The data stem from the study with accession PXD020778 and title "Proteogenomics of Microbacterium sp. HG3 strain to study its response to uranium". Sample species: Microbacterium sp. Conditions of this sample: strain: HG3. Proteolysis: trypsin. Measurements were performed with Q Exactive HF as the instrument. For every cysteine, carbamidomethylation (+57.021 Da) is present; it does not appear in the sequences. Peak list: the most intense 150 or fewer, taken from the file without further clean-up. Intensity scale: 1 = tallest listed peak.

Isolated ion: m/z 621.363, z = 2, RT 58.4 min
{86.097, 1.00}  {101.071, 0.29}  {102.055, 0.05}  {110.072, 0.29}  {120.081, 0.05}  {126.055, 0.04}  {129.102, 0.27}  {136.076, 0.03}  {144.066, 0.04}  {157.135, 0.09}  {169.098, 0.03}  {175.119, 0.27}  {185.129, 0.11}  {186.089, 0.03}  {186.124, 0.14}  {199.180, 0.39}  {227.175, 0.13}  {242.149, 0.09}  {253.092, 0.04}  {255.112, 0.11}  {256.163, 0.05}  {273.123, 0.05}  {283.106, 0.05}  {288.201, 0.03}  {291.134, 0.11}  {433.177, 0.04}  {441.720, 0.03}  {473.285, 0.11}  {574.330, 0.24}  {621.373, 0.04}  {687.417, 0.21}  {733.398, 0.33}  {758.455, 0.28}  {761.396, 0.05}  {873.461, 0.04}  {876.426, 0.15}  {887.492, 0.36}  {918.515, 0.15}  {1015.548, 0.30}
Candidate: ILQEALTNALR [low, 50%]; alternatively ILQEALTNAIR [low, 50%]
The sequence fits with Ile and with Leu.
Measured neutral mass: 1240.711 Da
Ions assigned (top candidate):
86.097,imm L/I
199.180,a2
887.492,y8
1015.548,y9
101.071,imm Q
758.455,y7
175.119,y1
574.330,y5
687.417,y6
227.175,b2
185.129,int AL
473.285,y4
157.135,int AL-CO
242.149,int LQ
102.055,imm E
288.201,y2